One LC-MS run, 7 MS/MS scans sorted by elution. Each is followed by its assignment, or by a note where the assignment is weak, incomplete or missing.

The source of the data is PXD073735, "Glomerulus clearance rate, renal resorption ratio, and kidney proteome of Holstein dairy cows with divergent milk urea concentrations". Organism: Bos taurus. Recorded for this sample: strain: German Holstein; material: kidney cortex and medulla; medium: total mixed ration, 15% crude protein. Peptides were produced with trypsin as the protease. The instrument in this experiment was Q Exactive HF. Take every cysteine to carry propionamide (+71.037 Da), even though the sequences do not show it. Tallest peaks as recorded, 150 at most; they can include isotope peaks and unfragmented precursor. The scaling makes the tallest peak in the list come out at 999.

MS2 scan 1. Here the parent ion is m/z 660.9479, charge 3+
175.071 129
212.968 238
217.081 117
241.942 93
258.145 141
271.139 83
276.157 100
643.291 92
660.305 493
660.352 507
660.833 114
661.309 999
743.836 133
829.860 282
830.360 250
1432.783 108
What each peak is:
- 276.157: y2
- 743.836: y13^2
- 829.860: y15^2
- 175.071: b2
- 258.145: y2-H2O
- 830.360: y15^2 M+1
Ranked matches: {"SSM[Oxidation]GDSDGKHETVNQDEK picked at isotope +1": "60%"}

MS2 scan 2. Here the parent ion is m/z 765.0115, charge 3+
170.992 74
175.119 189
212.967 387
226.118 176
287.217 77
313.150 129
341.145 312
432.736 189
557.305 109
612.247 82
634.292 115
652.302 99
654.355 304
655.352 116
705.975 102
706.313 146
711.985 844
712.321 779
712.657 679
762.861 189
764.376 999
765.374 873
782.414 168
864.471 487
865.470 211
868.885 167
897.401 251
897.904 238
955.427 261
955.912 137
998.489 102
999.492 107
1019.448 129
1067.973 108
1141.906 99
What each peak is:
- 175.119: y1
- 557.305: y5
- 654.355: y6
- 782.414: y8
- 998.489: y10
- 762.861: y16^2
- 868.885: y18^2
- 897.401: y19^2
- 711.985: y23^3
- 313.150: b4
- 226.118: int PGA
- 341.145: int PGAD
- 655.352: y6 M+1
- 712.321: y23^3 M+1
- 712.657: y23^3 M+2
- 897.904: y19^2 M+1
- 999.492: y10 M+1
Ranked matches: {"ASPGADGPDGSASSHSEGAPPGLDR picked at isotope +1": "90%"}
Elemental formula: C92H142N30O39; Protein: KN motif and ankyrin repeat domains 3 (KANK3, E1BNU3); Stretches of unproven order: A1-S2, P3-G4, A5-D6, P8-D9, G10-H15, S16-E17, G18-A19, P21-D24

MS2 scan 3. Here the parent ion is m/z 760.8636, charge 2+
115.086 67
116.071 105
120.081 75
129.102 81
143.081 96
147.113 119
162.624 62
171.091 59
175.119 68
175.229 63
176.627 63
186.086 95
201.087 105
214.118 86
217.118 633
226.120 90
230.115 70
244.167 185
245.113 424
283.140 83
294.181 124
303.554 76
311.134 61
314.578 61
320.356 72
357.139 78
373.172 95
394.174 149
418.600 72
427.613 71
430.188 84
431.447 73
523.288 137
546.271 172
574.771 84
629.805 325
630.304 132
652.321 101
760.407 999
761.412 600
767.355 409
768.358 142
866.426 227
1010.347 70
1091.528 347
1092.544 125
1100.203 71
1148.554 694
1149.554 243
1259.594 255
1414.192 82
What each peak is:
- 147.113: y1
- 294.181: y2
- 523.288: y4
- 652.321: y5
- 767.355: y6
- 866.426: y7
- 1091.528: y9
- 546.271: y9^2
- 1148.554: y10
- 245.113: b2
- 373.172: b3
- 430.188: b4
- 129.102: y1-H2O
- 1259.594: y11-NH3
- 629.805: y11-H2O^2
- 217.118: a2
- 186.086: int QG
- 226.120: int PQ
- 230.115: int TQ
- 283.140: int QGP
- 120.081: immonium F
- 630.304: y11-H2O^2 M+1
- 768.358: y6 M+1
- 1149.554: y10 M+1
Ranked matches: {"TE[Methyl]QGPQVDETQFK": "85%"}
Elemental formula: C65H101N17O25; Protein: Aldehyde dehydrogenase, mitochondrial (ALDH2, P20000); Stretches of unproven order: T1-E2, P5-Q6, T10-Q11

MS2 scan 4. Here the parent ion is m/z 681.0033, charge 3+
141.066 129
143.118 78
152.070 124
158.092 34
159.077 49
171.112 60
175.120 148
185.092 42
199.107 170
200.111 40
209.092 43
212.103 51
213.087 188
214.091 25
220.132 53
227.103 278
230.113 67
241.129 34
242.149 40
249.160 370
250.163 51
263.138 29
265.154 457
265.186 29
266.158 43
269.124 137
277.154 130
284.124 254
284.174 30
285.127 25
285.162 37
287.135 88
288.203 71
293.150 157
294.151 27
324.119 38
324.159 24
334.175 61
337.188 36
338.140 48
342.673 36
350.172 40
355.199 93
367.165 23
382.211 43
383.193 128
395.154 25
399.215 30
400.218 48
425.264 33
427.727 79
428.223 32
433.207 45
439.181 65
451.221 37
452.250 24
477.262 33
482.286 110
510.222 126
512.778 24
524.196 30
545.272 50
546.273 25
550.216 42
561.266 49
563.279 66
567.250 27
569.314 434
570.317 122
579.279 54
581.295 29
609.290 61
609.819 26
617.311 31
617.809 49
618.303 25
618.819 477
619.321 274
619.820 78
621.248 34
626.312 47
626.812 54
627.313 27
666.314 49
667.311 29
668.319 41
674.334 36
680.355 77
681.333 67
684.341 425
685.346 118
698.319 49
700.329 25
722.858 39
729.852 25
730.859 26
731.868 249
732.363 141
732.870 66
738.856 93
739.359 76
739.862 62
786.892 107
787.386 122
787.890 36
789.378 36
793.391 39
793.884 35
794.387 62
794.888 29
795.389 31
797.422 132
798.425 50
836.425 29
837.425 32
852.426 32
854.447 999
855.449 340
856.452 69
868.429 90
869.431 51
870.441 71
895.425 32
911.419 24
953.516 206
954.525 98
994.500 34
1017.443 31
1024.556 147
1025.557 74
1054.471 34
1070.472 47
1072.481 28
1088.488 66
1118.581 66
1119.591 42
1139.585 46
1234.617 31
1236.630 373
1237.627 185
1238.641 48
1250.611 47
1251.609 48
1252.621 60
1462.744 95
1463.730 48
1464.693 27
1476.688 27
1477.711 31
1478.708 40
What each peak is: no assignments
Ranked matches: not identified

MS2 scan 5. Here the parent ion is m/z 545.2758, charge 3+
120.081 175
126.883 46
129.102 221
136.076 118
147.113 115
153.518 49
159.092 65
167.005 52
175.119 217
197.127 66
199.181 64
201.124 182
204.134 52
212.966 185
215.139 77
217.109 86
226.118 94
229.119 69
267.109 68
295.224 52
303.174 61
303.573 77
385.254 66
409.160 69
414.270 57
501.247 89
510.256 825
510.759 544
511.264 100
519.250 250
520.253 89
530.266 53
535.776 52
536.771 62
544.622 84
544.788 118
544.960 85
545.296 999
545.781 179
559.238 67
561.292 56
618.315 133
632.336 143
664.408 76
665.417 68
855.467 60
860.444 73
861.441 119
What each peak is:
- 175.119: y1
- 303.174: y2
- 519.250: y4
- 632.336: y5
- 860.444: y7
- 559.238: b5
- 501.247: y4-H2O
- 520.253: y4 M+1
- 861.441: y7 M+1
Ranked matches: {"TEEAQLTDLLSEQR picked at isotope +1": "90%"}
Elemental formula: C67H113N19O28; Protein: Rab GTPase-binding effector protein 2 (RABEP2, A4FUG8); Stretches of unproven order: T1-Q5, L6-T7, D8-L9, S11-E12

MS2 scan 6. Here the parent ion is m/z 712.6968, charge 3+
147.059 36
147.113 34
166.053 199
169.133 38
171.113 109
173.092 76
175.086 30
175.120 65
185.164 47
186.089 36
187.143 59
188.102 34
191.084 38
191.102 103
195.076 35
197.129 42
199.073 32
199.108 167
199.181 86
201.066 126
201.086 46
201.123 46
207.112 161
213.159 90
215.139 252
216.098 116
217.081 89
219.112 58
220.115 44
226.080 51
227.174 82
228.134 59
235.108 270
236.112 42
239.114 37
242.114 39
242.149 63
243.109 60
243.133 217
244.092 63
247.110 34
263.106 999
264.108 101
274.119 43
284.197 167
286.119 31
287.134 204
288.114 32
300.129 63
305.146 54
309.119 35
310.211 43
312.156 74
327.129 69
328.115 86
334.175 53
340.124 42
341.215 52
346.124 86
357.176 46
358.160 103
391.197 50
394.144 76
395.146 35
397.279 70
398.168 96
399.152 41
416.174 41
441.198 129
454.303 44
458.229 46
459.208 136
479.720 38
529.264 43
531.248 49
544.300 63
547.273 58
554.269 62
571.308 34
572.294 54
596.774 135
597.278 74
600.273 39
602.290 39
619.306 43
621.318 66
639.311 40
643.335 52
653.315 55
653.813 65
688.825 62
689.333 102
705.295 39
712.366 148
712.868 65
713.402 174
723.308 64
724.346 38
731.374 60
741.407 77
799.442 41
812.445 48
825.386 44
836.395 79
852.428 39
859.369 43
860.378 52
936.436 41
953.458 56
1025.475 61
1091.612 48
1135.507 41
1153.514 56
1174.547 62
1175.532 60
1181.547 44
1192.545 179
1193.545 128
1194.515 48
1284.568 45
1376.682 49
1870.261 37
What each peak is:
- 191.102: y2
- 305.146: y3
- 547.273: y5
- 235.108: b2
- 334.175: b3
- 391.197: b4
- 723.308: b7
- 836.395: b8
- 1135.507: b12
- 1192.545: b13
- 173.092: y2-H2O
- 287.134: y3-H2O
- 288.114: y3-NH3
- 416.174: y4-H2O
- 529.264: y5-H2O
- 643.335: y6-NH3
- 741.407: y7-H2O
- 812.445: y8-H2O
- 531.248: b6-H2O
- 705.295: b7-H2O
- 207.112: a2
- 712.366: precursor^3
- 216.098: int GSA
- 228.134: int AVG
- 242.149: int GIA
- 243.109: int GGQ
- 284.197: int IAV
- 300.129: int GGGQ
- 341.215: int GIAV
- 357.176: int IEN
- 397.279: int IAVI
- 236.112: b2 M+1
- 1193.545: b13 M+1
Ranked matches: {"YAVGSACIGGGQGIAVIIENTA picked at isotope +1": "99%"}
Elemental formula: C92H151N25O31S; Protein: 3-ketoacyl-CoA thiolase, mitochondrial (ACAA2, Q3T0R7); Stretches of unproven order: Y1-A2, S5-C7, G9-Q12, I14-I17, I18-E19, T21-A22

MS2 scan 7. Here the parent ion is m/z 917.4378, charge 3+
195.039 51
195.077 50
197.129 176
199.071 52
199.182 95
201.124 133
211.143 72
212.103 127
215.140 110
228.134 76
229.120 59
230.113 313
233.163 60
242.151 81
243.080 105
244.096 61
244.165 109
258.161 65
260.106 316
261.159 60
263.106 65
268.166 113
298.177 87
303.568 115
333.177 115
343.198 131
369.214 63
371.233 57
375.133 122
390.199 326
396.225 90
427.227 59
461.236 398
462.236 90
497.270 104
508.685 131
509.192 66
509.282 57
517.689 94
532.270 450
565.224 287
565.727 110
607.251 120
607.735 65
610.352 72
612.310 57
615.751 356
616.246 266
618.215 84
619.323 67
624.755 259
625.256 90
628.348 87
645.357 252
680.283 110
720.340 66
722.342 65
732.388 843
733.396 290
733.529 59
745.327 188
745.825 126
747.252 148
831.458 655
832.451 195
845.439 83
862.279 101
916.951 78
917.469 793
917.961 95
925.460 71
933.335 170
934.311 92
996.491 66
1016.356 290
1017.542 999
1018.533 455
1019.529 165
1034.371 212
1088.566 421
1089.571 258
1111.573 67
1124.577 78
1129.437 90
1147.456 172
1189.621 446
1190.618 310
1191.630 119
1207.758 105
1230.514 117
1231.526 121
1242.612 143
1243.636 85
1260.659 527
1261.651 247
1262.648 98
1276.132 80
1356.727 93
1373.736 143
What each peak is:
- 333.177: y3
- 390.199: y4
- 461.236: y5
- 532.270: y6
- 645.357: y7
- 732.388: y8
- 831.458: y9
- 1017.542: y10
- 1088.566: y11
- 1189.621: y12
- 1260.659: y13
- 1373.736: y14
- 260.106: b2
- 375.133: b3
- 618.215: b5
- 933.335: b8
- 1034.371: b9
- 1147.456: b10
- 1243.636: y13-NH3
- 1356.727: y14-NH3
- 243.080: b2-NH3
- 1016.356: b9-H2O
- 1129.437: b10-H2O
- 197.129: int TL-H2O
- 201.124: int SL
- 212.103: int TQ-H2O
- 215.140: int TL
- 230.113: int TQ
- 242.151: int QL
- 343.198: int LTQ
- 462.236: y5 M+1
- 733.396: y8 M+1
- 1089.571: y11 M+1
- 1190.618: y12 M+1
- 1191.630: y12 M+2
Ranked matches: {"MQDQDEDATLTQLATAWVSLAAGGEK picked at isotope +1": "99%"}
Elemental formula: C116H185N31O44S; Protein: Coatomer subunit epsilon (COPE, Q28104); Stretches of unproven order: M1-Q2, Q4-D5, E6-A8, T11-Q12, G24-K26